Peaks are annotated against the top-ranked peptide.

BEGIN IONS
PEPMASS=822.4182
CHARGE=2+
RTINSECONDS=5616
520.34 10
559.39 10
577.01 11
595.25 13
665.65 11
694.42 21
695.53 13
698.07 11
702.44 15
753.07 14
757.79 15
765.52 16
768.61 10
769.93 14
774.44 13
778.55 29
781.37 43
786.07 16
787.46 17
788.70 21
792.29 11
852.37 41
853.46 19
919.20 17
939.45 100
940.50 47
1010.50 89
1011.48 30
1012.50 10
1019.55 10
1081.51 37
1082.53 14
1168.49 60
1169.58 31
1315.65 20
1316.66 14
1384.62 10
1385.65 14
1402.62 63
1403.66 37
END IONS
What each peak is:
* 694.42 = y(6)+
* 781.37 = y(7)+ +S
* 852.37 = y(8)+ +A
* 939.45 = y(9)+ +S
* 1010.50 = y(10)+ +A
* 1081.51 = y(11)+ +A
* 1168.49 = y(12)+ +S
* 1315.65 = y(13)+ +F
* 1402.62 = y(14)+ +S
* 792.29 = b(8)+
* 1384.62 = b(14)+
* 1385.65 = y(14)-NH3+
* 774.44 = b(8)-H2O+
* 853.46 = y(8)+ iso1
* 940.50 = y(9)+ iso1
* 1011.48 = y(10)+ iso1
* 1082.53 = y(11)+ iso1
* 1169.58 = y(12)+ iso1
* 1316.66 = y(13)+ iso1
* 1403.66 = y(14)+ iso1
Possible sequences:
* LQSFSAASASEFSALK	99%
Mods: none; Molecular formula: C73H114N18O25; Error: +1.0 ppm; Explained intensity: 72%; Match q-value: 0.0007; Neutral mass: 1642.822 Da; Order taken from the database: L1-Q2, E11-A14, L15-K16

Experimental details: The sample is from Drosophila melanogaster. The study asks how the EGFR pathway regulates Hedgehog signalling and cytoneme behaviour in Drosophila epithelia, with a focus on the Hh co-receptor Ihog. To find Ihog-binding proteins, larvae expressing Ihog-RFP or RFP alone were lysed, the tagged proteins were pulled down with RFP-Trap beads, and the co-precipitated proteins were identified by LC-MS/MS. The sample: material: whole larvae; genotype: act-Gal4, Gal80ts > UAS-Ihog-RFP; treatment: RFP-Trap pull-down of Ihog-RFP; time: 18 h transgene expression; extract: RFP-Trap immunoprecipitate. Enzyme used for proteolysis: trypsin. Instrument and fragmentation method: LTQ Orbitrap Velos, CID. Fragment tolerance: 0.5 m/z.